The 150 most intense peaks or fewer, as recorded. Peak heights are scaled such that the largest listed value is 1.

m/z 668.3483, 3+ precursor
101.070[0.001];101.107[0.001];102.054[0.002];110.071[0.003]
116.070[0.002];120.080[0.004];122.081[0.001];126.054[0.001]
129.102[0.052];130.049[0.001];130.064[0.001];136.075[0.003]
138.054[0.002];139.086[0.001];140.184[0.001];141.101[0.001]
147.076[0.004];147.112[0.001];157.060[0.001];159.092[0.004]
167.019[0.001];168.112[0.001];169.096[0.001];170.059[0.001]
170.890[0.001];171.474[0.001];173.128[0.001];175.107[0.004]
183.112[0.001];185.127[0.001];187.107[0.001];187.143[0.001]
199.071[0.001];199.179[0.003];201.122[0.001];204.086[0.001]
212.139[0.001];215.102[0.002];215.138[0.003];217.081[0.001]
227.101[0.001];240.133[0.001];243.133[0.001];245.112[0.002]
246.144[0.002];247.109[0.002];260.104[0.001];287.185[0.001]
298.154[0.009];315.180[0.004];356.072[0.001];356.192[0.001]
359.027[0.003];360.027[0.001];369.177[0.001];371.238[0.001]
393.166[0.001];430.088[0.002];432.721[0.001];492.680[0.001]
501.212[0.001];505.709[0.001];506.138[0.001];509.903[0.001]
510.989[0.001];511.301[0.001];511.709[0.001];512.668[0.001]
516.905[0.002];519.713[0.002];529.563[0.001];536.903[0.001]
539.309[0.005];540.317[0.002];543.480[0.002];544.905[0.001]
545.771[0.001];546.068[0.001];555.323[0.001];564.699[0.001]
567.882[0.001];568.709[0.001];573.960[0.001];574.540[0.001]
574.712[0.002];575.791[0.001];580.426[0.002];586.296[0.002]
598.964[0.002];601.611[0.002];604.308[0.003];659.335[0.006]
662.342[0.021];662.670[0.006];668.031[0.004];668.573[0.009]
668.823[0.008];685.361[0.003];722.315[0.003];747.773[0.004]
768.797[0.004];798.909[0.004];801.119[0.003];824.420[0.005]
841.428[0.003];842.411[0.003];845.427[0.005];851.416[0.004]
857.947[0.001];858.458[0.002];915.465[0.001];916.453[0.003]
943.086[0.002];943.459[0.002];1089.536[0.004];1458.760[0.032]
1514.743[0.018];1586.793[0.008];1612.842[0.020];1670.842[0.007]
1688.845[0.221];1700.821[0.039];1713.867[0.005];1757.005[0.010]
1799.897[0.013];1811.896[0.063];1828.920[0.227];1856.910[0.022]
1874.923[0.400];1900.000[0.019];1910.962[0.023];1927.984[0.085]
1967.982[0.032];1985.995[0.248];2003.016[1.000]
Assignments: y2 +VG (175.107) | y12 (1458.760) | y14 +TE (1688.845) | y15 +W (1874.923) | b2 +KW (315.180) | b6^2 (432.721) | b12 (1612.842) | b14 +TD (1828.920) | b15 +V (1927.984) | y14-H2O (1670.842) | y15-H2O (1856.910) | b2-NH3 (298.154) | b14-NH3 (1811.896) | b15-NH3 (1910.962) | a1 (101.107) | a2 (287.185) | a15 (1900.000) | precursor-H2O^3 (662.342) | precursor (2003.016) | DV-CO internal (187.107) | TD-H2O internal (199.071) | DV internal (215.102) | TD internal (217.081) | immonium E (102.054) | immonium H (110.071) | immonium Y (136.075) | immonium W (159.092) | precursor-H2O^3 iso1 (662.670)
Peptide candidates:
* KWTEYRVWVRAHTDVG [90%]
Precursor error: +2.9 ppm
Matched intensity: 78%
Cleavages seen: 7 of 15
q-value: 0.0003
Organism: Bos taurus
Precursor neutral mass: 2002.023 Da
Order not fixed by the main ion series: T3-E4, Y5-R6, V7-H12, T13-D14

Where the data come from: The sample under study is from Bos taurus. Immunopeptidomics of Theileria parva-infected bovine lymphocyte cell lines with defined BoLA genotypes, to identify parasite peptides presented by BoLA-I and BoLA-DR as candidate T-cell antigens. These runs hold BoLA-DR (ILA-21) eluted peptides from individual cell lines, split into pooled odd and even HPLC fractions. Digestion enzyme: none used.